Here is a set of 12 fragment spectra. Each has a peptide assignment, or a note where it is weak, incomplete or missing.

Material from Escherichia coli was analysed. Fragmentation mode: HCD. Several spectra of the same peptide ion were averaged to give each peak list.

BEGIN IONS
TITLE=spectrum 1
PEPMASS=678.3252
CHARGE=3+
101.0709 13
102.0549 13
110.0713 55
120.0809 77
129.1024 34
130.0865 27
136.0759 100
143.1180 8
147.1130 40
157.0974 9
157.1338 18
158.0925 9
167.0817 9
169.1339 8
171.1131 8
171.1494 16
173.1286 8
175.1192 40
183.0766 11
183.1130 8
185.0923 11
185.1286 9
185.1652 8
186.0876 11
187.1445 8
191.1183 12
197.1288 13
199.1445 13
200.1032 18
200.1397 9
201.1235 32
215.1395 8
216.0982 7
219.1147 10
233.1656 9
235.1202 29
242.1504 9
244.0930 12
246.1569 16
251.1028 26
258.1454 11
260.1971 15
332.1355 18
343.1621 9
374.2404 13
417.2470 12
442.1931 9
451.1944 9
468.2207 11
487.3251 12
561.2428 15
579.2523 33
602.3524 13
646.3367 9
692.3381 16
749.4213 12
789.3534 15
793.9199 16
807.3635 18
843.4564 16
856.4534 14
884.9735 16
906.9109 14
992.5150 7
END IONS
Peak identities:
| m/z | ion |
|---|---|
| 147.11 | y1 +K |
| 260.20 | y2 +I |
| 374.24 | y3 +N |
| 487.33 | y4 +L |
| 602.35 | y5 +D |
| 749.42 | y6 +F |
| 992.52 | y8 +NE |
| 235.12 | b2 +HP |
| 451.19 | b4 +DT |
| 579.25 | b5 +Q |
| 692.34 | b6 +L |
| 807.36 | b7 +N[+0.9840] |
| 129.10 | y1-H2O |
| 130.09 | y1-NH3 |
| 332.14 | b3-H2O |
| 561.24 | b5-H2O |
| 789.35 | b7-H2O |
| 158.09 | internal-AN-CO |
| 186.09 | internal-AN |
| 216.10 | internal-NE-CO |
| 242.15 | internal-QL |
| 244.09 | internal-NE |
| 343.16 | internal-DLN |
| 442.19 | internal-PDTQ |
| 101.07 | immonium Q |
| 102.05 | immonium E |
| 110.07 | immonium H |
| 120.08 | immonium F |
| 136.08 | immonium Y |
Peptide call: HPDTQLN[+0.9840]YANEFDLNIK
Match confidence: confident
Alternative assignments: none

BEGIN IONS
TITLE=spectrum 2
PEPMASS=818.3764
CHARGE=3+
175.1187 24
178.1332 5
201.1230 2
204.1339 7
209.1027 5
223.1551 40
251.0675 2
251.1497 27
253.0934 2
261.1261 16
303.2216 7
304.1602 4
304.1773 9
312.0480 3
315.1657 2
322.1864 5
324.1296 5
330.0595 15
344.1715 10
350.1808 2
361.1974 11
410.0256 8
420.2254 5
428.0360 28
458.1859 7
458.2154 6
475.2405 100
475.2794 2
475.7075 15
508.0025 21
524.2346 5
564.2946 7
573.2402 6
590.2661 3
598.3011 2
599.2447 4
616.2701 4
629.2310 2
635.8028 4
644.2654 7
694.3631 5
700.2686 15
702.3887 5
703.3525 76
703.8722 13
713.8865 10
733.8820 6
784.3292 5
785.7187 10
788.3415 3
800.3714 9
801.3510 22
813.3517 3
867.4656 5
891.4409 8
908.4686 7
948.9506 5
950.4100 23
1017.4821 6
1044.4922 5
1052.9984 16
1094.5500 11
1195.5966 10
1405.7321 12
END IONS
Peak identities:
| m/z | ion |
|---|---|
| 204.13 | y2 +GK |
| 702.39 | y6 |
| 420.23 | y7 2+ +H |
| 251.15 | b2 +HI |
| 322.19 | b3 +A |
| 315.17 | y3-H2O |
| 908.47 | y8-H2O |
| 1094.55 | y9-H2O |
| 1195.60 | y10-H2O |
| 598.30 | y10-H2O 2+ |
| 1405.73 | y12-H2O |
| 891.44 | y15-H2O 2+ |
| 948.95 | y16-H2O 2+ |
| 304.18 | b3-H2O |
| 223.16 | a2 |
| 785.72 | parent-H3PO4 3+ |
Peptide call: HIAH[+79.9663]DFNDPLTWSHNRVEGK
Match confidence: fairly confident
Alternative assignments: none

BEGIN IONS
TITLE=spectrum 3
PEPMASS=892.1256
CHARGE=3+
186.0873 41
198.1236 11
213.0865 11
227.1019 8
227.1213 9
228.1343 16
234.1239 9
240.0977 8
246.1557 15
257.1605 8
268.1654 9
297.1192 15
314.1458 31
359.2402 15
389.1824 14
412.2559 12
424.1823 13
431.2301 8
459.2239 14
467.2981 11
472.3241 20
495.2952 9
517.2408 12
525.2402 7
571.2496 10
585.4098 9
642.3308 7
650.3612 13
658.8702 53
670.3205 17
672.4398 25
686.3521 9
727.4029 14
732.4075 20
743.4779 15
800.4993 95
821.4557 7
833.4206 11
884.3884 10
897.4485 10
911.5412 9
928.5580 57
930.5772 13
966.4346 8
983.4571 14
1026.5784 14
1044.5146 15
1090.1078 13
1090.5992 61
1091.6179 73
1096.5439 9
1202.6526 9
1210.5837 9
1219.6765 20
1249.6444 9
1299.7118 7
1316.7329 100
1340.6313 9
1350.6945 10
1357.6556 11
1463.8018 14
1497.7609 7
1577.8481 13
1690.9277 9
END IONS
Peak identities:
| m/z | ion |
|---|---|
| 246.16 | y2 +AR |
| 359.24 | y3 +L |
| 472.32 | y4 +L |
| 585.41 | y5 +I |
| 672.44 | y6 +S |
| 743.48 | y7 +A |
| 800.50 | y8 +G |
| 928.56 | y9 +Q |
| 1091.62 | y10 +Y |
| 1219.68 | y11 +Q |
| 1316.73 | y12 +P |
| 658.87 | y12 2+ |
| 1463.80 | y13 +F |
| 732.41 | y13 2+ |
| 186.09 | b2 +GQ |
| 314.15 | b3 +Q |
| 525.24 | b5 +PN |
| 884.39 | b8 +PDF |
| 983.46 | b9 +V |
| 1096.54 | b10 +L |
| 1202.65 | y11-NH3 |
| 1299.71 | y12-NH3 |
| 650.36 | y12-NH3 2+ |
| 297.12 | b3-NH3 |
| 966.43 | b9-NH3 |
| 1340.63 | b12-H2O |
| 213.09 | internal-PD |
| 389.18 | internal-PQY |
| 424.18 | internal-PNPD |
| 459.22 | internal-PDFV |
| 517.24 | internal-PQYQ |
| 571.25 | internal-PNPDF |
| 670.32 | internal-PNPDFV |
Peptide call: GQQPNPDFVLN[+0.9840]FPQYQGASILLAR
Match confidence: confident
Alternative assignments: none

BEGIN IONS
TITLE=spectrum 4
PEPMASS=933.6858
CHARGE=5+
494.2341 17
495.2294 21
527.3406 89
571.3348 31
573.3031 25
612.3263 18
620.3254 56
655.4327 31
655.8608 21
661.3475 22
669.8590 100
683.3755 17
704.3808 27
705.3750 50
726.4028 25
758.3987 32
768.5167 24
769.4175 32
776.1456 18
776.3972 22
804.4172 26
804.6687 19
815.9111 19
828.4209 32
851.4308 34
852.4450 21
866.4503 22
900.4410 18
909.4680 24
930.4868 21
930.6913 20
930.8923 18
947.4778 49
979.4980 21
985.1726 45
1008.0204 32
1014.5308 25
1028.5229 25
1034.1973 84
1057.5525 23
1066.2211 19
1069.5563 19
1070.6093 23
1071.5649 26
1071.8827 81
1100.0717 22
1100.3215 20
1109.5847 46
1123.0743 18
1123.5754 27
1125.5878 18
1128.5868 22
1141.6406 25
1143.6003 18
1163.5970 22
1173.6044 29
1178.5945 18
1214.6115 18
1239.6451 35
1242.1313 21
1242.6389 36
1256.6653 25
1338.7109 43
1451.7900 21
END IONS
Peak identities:
| m/z | ion |
|---|---|
| 527.34 | y5 |
| 655.43 | y6 +K |
| 768.52 | y7 +L |
| 1070.61 | y10 +GNM |
| 1141.64 | y11 +A |
| 571.33 | y11 2+ |
| 758.40 | y15 2+ |
| 815.91 | y16 2+ +D |
| 851.43 | y17 2+ +A |
| 979.50 | y20 2+ +AGK |
| 1008.02 | y21 2+ +G |
| 1057.55 | y22 2+ +V |
| 705.38 | y22 3+ |
| 1123.07 | y23 2+ +M |
| 1173.60 | y24 2+ +T |
| 1242.13 | y25 2+ +H |
| 828.42 | y25 3+ |
| 947.48 | y28 3+ +DEL |
| 985.17 | y29 3+ +I |
| 1034.20 | y30 3+ +F |
| 1071.88 | y31 3+ +L |
| 1109.58 | y32 3+ +I |
| 1242.64 | y36 3+ |
| 683.38 | b7 |
| 1125.59 | b11 |
| 1239.65 | b12 +N |
| 620.33 | b12 2+ |
| 1338.71 | b13 +V |
| 669.86 | b13 2+ |
| 1451.79 | b14 +I |
| 726.40 | b14 2+ |
| 1069.56 | b31 3+ |
| 661.35 | b13-NH3 2+ |
| 495.23 | internal-DELH |
| 1123.58 | y23 2+ iso1 |
Peptide call: GVLNDLAKQEGNVILFIDELHTMVGAGKADGAMDAGNMLKPALAR
Match confidence: confident
Alternative assignments: none

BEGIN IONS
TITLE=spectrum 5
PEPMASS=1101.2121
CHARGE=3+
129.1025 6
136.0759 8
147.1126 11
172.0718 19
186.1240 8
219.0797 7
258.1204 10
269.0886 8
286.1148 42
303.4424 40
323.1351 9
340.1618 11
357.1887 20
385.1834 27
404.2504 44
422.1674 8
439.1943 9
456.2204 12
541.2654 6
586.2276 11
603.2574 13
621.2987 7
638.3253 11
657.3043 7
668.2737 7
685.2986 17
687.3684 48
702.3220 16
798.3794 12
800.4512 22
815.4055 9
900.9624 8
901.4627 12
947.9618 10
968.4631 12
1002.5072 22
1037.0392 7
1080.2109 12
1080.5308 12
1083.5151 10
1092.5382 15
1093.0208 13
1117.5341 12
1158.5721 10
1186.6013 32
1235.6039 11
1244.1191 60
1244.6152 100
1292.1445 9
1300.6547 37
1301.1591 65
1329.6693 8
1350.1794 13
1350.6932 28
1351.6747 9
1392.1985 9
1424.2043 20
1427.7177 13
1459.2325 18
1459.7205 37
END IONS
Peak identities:
| m/z | ion |
|---|---|
| 147.11 | y1 +K |
| 404.25 | y4 +TGV |
| 687.37 | y7 +PAD |
| 800.45 | y8 +I |
| 1002.51 | y10 +SD |
| 1117.53 | y11 +D |
| 1329.67 | y13 +VL |
| 900.96 | y17 2+ |
| 1186.60 | y23 2+ |
| 1244.12 | y24 2+ +N[+0.9840] |
| 1300.65 | y25 2+ +I |
| 1350.18 | y26 2+ +V |
| 1459.23 | y28 2+ +AM[+15.9949] |
| 172.07 | b2 +GN |
| 286.11 | b3 +N |
| 385.18 | b4 +V |
| 456.22 | b5 +A |
| 603.26 | b6 +M[+15.9949] |
| 702.32 | b7 +V |
| 815.41 | b8 +I |
| 1392.20 | b27 2+ |
| 129.10 | y1-H2O |
| 1235.60 | y24-NH3 2+ |
| 1292.14 | y25-NH3 2+ |
| 269.09 | b3-NH3 |
| 439.19 | b5-NH3 |
| 586.23 | b6-NH3 |
| 638.33 | b7-CH4SO |
| 685.30 | b7-NH3 |
| 798.38 | b8-NH3 |
| 258.12 | a3 |
| 357.19 | a4 |
| 219.08 | internal-AM[+15.9949] |
| 541.27 | internal-PADTGV |
| 901.46 | y17 2+ iso1 |
| 1244.62 | y24 2+ iso1 |
| 1301.16 | y25 2+ iso1 |
| 1350.69 | y26 2+ iso1 |
| 1459.72 | y28 2+ iso1 |
Peptide call: GNNVAM[+15.9949]VIN[+0.9840]GDQGTISRIDVLDSDIPADTGVK
Match confidence: confident
Alternative assignments: none

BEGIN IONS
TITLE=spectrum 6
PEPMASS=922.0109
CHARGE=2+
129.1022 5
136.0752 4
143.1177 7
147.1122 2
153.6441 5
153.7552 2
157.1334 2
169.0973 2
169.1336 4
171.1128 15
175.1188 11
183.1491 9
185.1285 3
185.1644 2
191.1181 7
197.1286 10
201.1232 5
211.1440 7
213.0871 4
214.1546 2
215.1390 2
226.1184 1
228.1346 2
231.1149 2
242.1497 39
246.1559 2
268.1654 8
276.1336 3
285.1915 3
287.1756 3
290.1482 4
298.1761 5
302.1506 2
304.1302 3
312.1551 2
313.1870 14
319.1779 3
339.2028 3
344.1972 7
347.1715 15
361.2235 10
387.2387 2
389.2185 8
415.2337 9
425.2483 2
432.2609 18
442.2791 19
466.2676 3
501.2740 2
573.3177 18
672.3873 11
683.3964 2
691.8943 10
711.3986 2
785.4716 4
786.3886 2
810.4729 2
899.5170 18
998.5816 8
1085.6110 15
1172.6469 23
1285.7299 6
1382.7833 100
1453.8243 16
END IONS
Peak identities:
| m/z | ion |
|---|---|
| 175.12 | y1 +R |
| 246.16 | y2 +A |
| 442.28 | y4 +PV |
| 573.32 | y5 +M |
| 672.39 | y6 +V |
| 785.47 | y7 +L |
| 171.11 | b2 +GI |
| 242.15 | b3 +A |
| 389.22 | b4 +F |
| 425.25 | y4-NH3 |
| 143.12 | a2 |
| 214.15 | a3 |
| 361.22 | a4 |
| 268.17 | internal-PVA |
| 290.15 | internal-AFA |
| 298.18 | internal-PLS |
| 344.20 | internal-LVM |
Peptide call: GIAFAPLSSVN[+0.9840]LVMPVAR
Match confidence: confident
Alternative assignments: none

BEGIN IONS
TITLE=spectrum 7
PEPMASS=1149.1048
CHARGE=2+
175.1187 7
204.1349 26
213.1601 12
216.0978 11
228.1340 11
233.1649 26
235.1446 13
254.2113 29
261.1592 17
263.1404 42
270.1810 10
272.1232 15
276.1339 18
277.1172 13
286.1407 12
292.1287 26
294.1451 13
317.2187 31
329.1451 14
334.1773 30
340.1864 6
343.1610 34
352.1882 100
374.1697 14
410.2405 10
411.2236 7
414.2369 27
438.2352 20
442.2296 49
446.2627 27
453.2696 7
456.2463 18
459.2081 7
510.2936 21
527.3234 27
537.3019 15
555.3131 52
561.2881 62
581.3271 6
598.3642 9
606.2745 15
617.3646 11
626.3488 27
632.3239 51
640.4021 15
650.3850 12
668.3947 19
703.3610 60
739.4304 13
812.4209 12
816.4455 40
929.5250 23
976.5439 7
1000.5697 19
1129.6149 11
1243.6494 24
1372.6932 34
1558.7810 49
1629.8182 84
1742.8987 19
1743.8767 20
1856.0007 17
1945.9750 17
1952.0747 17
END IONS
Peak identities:
| m/z | ion |
|---|---|
| 204.13 | y2 +GK |
| 317.22 | y3 +L |
| 446.26 | y4 +E |
| 561.29 | y5 +N[+0.9840] |
| 632.32 | y6 +A |
| 703.36 | y7 +A |
| 816.45 | y8 +L |
| 929.53 | y9 +L |
| 1000.57 | y10 +A |
| 1129.61 | y11 +E |
| 1243.65 | y12 +N |
| 1372.69 | y13 +E |
| 1558.78 | y14 +W |
| 1629.82 | y15 +A |
| 1742.90 | y16 +I |
| 1856.00 | y17 +L |
| 228.13 | b3 +GIG |
| 343.16 | b4 +D |
| 442.23 | b5 +V |
| 555.31 | b6 +L |
| 668.39 | b7 +I |
| 739.43 | b8 +A |
| 537.30 | b6-H2O |
| 650.39 | b7-H2O |
| 414.24 | a5 |
| 527.32 | a6 |
| 640.40 | a7 |
| 213.16 | internal-VL |
| 272.12 | internal-GDV |
| 286.14 | internal-IGD |
| 1743.88 | y16 iso1 |
Peptide call: GIGDVLIAWENEALLAAN[+0.9840]ELGK
Match confidence: confident
Alternative assignments: none

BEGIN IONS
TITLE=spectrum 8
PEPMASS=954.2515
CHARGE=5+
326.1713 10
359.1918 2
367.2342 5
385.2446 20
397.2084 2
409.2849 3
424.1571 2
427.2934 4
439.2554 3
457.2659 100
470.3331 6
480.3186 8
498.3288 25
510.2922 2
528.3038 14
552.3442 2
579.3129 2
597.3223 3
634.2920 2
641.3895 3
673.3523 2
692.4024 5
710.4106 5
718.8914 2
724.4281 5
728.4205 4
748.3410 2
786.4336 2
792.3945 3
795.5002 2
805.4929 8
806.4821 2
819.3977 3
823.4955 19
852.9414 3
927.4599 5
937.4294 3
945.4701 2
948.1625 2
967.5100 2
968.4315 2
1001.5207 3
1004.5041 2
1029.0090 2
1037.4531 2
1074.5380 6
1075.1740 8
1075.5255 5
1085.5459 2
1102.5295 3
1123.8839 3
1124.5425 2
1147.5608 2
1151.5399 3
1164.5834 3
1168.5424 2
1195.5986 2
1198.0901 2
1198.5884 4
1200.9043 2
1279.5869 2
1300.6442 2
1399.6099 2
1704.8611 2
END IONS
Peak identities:
| m/z | ion |
|---|---|
| 1300.64 | y10 |
| 1704.86 | y14 |
| 852.94 | y14 2+ |
| 1198.09 | y20 2+ |
| 1074.54 | y28 3+ |
| 424.16 | b4 |
| 634.29 | b6 +PL |
| 748.34 | b7 +N |
| 968.43 | b9 +GY |
| 1168.54 | b11 +SI |
| 1399.61 | b13 +C[+57.0215]A |
| 1037.45 | b10-H2O |
| 1151.54 | b11-NH3 |
| 1198.59 | y20 2+ iso1 |
Peptide call: HGDNPLNGYSIC[+57.0215]AFPDAADKQTPEIGYMPGHLTWYFGEELKK
Match confidence: tentative
Alternative assignments: none

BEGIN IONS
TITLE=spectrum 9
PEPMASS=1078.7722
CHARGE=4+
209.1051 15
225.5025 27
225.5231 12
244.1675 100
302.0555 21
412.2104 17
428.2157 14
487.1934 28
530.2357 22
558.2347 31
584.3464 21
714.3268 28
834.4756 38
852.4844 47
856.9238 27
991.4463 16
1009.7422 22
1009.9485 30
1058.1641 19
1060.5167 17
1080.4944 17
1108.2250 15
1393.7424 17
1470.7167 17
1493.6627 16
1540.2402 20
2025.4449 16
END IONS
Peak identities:
| m/z | ion |
|---|---|
| 244.17 | y2 +PK |
| 584.35 | y5 +PKD |
| 1393.74 | y12 |
| 487.19 | b4 |
| 558.23 | b5 +A |
| 714.33 | b7 +GV |
| 991.45 | b9 +YN |
| 530.24 | a5 |
Peptide call: GYEHAGVYNPEGVGGTHVMYVLHHADQPELYHGLPKDPK
Match confidence: tentative
Alternative assignments: none

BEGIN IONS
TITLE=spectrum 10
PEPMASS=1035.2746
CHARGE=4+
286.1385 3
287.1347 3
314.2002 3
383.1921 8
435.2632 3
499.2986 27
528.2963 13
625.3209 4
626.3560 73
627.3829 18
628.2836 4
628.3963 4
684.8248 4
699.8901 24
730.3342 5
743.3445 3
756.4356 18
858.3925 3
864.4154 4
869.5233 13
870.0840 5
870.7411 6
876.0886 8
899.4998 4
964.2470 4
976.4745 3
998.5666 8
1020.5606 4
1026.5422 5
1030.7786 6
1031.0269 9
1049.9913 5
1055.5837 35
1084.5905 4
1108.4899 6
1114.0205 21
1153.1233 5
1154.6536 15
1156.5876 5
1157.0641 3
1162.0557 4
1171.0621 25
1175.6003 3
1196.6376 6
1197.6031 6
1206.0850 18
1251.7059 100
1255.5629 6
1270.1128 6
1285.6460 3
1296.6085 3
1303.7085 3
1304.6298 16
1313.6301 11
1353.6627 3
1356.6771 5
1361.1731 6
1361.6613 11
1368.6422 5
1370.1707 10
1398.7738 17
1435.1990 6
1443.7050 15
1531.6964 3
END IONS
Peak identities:
| m/z | ion |
|---|---|
| 499.30 | y4 |
| 314.20 | y5 2+ +K |
| 756.44 | y6 +E |
| 869.52 | y7 +L |
| 435.26 | y7 2+ |
| 998.57 | y8 +E |
| 1055.58 | y9 +G |
| 528.30 | y9 2+ |
| 1154.65 | y10 +V |
| 1251.71 | y11 +P |
| 626.36 | y11 2+ |
| 1398.77 | y12 +F |
| 699.89 | y12 2+ |
| 899.50 | y16 2+ |
| 1020.56 | y18 2+ +Q[+0.9840]I |
| 286.14 | b3 +GLD |
| 730.33 | b7 |
| 858.39 | b8 +Q |
| 1108.49 | b10 +SY |
| 1255.56 | b11 +F |
| 628.28 | b11 2+ |
| 1368.64 | b12 +L |
| 684.82 | b12 2+ |
| 1531.70 | b13 +Y |
| 1049.99 | b18 2+ |
| 743.34 | b19 3+ +Q[+0.9840] |
| 1171.06 | b20 2+ +I |
| 864.42 | b15-H2O 2+ |
| 1162.06 | b20-H2O 2+ |
| 1361.66 | b24-H2O 2+ |
| 1435.20 | b25-H2O 2+ |
| 1030.78 | parent-H2O 4+ |
| 1031.03 | parent-NH3 4+ |
| 287.13 | internal-AQS |
| 383.19 | internal-PVGE |
| 625.32 | internal-PVGELE |
Peptide call: GLDSNKDQSYFLYTLSHEQ[+0.9840]IAQSLFPVGELEKPQVR
Match confidence: tentative
Alternative assignments: GLDSNKDQSYFLYTLSHEQIAQ[+0.9840]SLFPVGELEKPQVR (tentative)
Positional isomers that this scan does not fully resolve.

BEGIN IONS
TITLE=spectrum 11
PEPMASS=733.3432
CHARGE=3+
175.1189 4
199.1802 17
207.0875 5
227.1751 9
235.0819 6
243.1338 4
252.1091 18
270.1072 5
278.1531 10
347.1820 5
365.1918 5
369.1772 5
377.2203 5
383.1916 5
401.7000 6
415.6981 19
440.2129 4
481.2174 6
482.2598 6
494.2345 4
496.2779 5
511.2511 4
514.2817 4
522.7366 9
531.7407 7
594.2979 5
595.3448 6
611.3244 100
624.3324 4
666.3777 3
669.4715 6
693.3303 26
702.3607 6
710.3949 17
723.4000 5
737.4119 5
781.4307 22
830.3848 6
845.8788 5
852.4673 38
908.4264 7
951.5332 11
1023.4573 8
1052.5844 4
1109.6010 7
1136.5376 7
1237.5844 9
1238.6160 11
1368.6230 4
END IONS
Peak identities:
| m/z | ion |
|---|---|
| 278.15 | y2 +MK |
| 377.22 | y3 +V |
| 908.43 | y8 |
| 1023.46 | y9 +D |
| 1136.54 | y10 +I |
| 1237.58 | y11 +T |
| 1368.62 | y12 +M |
| 252.11 | b2 +HN |
| 365.19 | b3 +I |
| 494.23 | b4 +E |
| 693.33 | b6 +AQ |
| 830.38 | b7 +H |
| 415.70 | b7 2+ |
| 481.22 | b8 2+ +M |
| 531.74 | b9 2+ +T |
| 845.88 | b15 2+ |
| 235.08 | b2-NH3 |
| 522.74 | b9-H2O 2+ |
Peptide call: HNIEAQHMTIDTNGQMVMK
Match confidence: confident
Alternative assignments: none

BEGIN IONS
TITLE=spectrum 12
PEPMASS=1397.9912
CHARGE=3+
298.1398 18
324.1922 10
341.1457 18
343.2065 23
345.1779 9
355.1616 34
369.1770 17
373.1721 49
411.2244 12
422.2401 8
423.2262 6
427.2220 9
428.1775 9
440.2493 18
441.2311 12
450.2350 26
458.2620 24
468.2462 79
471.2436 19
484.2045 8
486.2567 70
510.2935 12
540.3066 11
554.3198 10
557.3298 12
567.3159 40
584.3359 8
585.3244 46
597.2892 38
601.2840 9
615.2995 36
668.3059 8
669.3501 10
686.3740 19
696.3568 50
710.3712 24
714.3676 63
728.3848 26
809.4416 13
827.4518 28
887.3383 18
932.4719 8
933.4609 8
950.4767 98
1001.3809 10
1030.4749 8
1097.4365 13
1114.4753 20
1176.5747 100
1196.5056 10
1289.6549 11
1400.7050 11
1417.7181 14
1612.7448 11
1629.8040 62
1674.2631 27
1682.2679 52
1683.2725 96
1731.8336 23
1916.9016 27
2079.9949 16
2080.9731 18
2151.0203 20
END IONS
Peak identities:
| m/z | ion |
|---|---|
| 668.31 | y5 |
| 950.48 | y8 +PGK |
| 1176.57 | y10 +PE |
| 1289.65 | y11 +L |
| 1417.72 | y12 +Q |
| 1629.80 | y14 +PD |
| 2079.99 | y17 +YWT |
| 2151.02 | y18 +A |
| 1683.27 | y29 2+ |
| 373.17 | b4 |
| 486.26 | b5 +L |
| 585.32 | b6 +V |
| 714.37 | b7 +E |
| 827.45 | b8 +I |
| 932.47 | y8-H2O |
| 933.46 | y8-NH3 |
| 1674.26 | y29-H2O 2+ |
| 355.16 | b4-H2O |
| 468.25 | b5-H2O |
| 567.32 | b6-H2O |
| 696.36 | b7-H2O |
| 809.44 | b8-H2O |
| 345.18 | a4 |
| 458.26 | a5 |
| 557.33 | a6 |
| 686.37 | a7 |
| 341.15 | internal-PDQ |
| 427.22 | internal-IPTN[+0.9840] |
| 441.23 | internal-EIPT |
| 471.24 | internal-ELVE |
| 2080.97 | y17 iso1 |
Peptide call: GSVELVEIPTN[+0.9840]DETNDN[+0.9840]IVAYWTPDQLPEPGKEMNFK
Match confidence: doubtful
Alternative assignments: GSVELVEIPTNDETN[+0.9840]DN[+0.9840]IVAYWTPDQLPEPGKEMNFK (doubtful); GSVELVEIPTN[+0.9840]DETN[+0.9840]DNIVAYWTPDQLPEPGKEMNFK (doubtful)
Positional isomers that this scan does not fully resolve.